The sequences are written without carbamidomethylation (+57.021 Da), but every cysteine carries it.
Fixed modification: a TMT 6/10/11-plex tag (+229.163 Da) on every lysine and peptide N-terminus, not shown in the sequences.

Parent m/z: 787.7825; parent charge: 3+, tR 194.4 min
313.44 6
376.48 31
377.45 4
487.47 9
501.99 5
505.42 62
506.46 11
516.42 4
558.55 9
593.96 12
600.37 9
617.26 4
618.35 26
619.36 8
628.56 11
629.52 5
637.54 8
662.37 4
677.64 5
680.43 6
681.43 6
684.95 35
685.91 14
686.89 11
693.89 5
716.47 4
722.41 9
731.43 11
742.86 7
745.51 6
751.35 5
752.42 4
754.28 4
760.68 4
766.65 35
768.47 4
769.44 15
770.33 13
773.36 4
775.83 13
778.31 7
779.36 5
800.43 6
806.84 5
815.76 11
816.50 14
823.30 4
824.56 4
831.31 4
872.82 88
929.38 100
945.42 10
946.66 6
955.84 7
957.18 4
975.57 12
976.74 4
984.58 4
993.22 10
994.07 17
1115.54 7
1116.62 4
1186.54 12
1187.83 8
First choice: EMLQTLGLASIDELIEK (prob. 0.99)
Molecular formula: C99[13C]8H183N21[15N]2O33S; Calculated monoisotopic mass: 2360.3278 Da; Precursor mass error: -0.9 ppm; Intensity explained: 63%; Cleavages seen: 10 of 16; From protein: Glycine dehydrogenase (decarboxylating), mitochondrial (GLDC, P23378); Position in protein: 77-93; Precursor neutral mass: 2360.326 Da; Order not shown by the fragments: E1-L6, E13-L14
What each peak is: y1 376.48; y1 isotope 377.45; y2 505.42; y2 isotope 506.46; b8++ 558.55; b9++ 593.96; y3-H2O 600.37; y3 618.35; y3 isotope 619.36; b10-H2O++ 628.56; b10++ 637.54; y10++ 680.43; b11-H2O++ 684.95; b11++ 693.89; y4 or b4 731.43; b12++ 751.35; b13++ or y13++ 815.76; b14++ 872.82; b15++ 929.38; b6 945.42; y6 975.57; y6 isotope 976.74; b8 1115.54; b8 isotope 1116.62; b9 1186.54

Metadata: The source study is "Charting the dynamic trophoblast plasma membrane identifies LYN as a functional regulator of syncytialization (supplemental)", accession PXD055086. Sample source (organism): Homo sapiens. Recorded for this sample: extract: streptavidin enrichment of proximity-biotinylated plasma membrane proteins. Proteolysis: trypsin. Acquisition details: instrument Orbitrap Fusion Lumos, fragmentation CID. Fragment masses are of low resolution, good to about 0.5 m/z.